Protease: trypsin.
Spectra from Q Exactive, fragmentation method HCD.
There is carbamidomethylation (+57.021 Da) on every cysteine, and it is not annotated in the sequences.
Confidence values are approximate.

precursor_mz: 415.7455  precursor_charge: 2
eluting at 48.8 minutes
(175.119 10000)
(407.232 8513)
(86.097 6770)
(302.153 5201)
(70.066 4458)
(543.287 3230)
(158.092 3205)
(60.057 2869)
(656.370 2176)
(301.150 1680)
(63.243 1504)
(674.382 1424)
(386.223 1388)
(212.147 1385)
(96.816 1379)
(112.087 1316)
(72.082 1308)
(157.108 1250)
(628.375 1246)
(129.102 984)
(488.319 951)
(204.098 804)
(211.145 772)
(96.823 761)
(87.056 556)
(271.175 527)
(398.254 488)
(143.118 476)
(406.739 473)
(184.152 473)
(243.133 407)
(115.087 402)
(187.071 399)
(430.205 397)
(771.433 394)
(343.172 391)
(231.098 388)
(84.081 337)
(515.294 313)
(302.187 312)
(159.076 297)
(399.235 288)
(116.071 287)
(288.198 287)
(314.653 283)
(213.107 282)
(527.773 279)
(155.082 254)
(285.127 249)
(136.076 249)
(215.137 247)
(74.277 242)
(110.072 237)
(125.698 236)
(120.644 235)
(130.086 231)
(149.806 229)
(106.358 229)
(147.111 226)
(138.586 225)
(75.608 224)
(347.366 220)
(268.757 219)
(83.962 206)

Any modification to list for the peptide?
No, there is none to report.

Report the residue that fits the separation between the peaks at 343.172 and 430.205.
Gap of 87.033 observed, consistent with residue mass 87.032 for serine (S).

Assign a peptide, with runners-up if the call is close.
{"RGESLIR": 0.98}

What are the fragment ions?
y1: 175.119
y4: 488.319
y6: 674.382
b3: 343.172
b4: 430.205
b5: 543.287
b6: 656.370
y1-H2O: 157.108
y1-NH3: 158.092
y2-NH3: 271.175
a5: 515.294
a6: 628.375
parent-H2O²⁺: 406.739
parent-NH3²⁺: 407.232
GE-CO internal: 159.076
GE internal: 187.071
imm. L/I: 86.097
imm. R-NH3: 112.087

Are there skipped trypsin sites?
Missed after R1; count 1.

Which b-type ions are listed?
b3, b4, b5 and b6.

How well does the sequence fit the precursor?
The expected m/z is 415.7458, making the error -0.7 ppm.